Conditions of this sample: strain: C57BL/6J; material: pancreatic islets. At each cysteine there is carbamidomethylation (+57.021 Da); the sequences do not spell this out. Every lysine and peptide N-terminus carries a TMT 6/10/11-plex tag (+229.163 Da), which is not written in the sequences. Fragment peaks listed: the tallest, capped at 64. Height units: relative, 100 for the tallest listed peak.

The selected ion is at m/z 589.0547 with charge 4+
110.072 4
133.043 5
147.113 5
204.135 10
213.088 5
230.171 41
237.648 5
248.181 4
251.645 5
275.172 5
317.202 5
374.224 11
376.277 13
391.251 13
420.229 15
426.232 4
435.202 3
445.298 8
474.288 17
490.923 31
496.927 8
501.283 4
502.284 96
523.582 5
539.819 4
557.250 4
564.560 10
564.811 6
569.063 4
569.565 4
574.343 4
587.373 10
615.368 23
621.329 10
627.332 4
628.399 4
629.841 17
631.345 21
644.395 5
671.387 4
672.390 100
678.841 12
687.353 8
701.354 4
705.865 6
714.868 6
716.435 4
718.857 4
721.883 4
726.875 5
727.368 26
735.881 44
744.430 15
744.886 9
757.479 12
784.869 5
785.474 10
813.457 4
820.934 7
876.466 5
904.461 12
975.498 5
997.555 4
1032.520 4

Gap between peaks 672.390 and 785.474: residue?
Spacing 113.084 -> leucine or isoleucine (L/I), residue mass 113.084.

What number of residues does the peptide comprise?
Length: 16 residues.

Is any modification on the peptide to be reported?
Yes. The peptide carries the following: phosphorylation on S15.

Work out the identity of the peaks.
376.28: y1 +K | 784.87: y10++ | 523.58: y10+++ | 317.20: b1 +S | 374.22: b2 +G | 502.28: b3 +Q | 615.37: b4 +L | 672.39: b5 +G | 785.47: b6 +L | 997.56: b8 +PD | 445.30: y2-H3PO4 | 574.34: y3-H3PO4 | 629.84: y8-H3PO4++ | 687.35: y9-H3PO4++ | 735.88: y10-H3PO4++ | 820.93: y12-H3PO4++ | 474.29: a3 | 587.37: a4 | 644.40: a5 | 757.48: a6 | 564.56: parent-H3PO4++++ | 213.09: internal PD | 230.17: cleaved tag | 564.81: parent-H3PO4++++ isotope

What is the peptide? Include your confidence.
SGQLGLPDEENRRES[Phospho]K
Match confidence: 0.99
Alternative assignments: none found

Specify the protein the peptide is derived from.
Secretogranin-2 (Scg2, Q03517), residues 287 to 302.

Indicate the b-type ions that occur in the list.
b1, b2, b3, b4, b5, b6 and b8.

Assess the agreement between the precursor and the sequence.
The theoretical value, m/z 589.0533, yields a relative error of +2.4 ppm.

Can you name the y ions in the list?
y1 and y10.